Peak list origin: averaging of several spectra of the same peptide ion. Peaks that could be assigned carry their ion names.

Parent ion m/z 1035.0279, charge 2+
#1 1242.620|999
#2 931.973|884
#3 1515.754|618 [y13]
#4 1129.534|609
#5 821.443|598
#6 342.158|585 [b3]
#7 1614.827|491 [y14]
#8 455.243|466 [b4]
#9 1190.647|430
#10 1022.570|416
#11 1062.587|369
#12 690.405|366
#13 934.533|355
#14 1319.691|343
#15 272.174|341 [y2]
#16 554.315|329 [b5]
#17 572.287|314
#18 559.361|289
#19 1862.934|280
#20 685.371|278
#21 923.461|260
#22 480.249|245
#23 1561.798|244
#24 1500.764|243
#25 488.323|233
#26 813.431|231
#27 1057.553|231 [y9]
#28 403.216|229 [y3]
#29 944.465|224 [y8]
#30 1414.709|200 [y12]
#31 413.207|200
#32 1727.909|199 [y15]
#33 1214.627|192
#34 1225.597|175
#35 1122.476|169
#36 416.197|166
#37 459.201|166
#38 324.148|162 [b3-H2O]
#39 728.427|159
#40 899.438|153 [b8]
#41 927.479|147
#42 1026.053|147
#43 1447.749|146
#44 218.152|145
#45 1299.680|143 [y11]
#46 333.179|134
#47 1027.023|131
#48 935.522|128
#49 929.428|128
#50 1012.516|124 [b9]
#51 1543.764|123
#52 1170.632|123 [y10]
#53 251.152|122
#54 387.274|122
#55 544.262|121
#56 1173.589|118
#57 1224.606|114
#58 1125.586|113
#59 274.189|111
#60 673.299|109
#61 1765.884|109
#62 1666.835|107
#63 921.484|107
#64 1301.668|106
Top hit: GFHLVTDEILNQLADMPR
Conf.: 99%
Molecular formula: C91H145N25O28S
Intensity explained: 28%

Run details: Taxon: Escherichia coli. How were the ions fragmented? By HCD.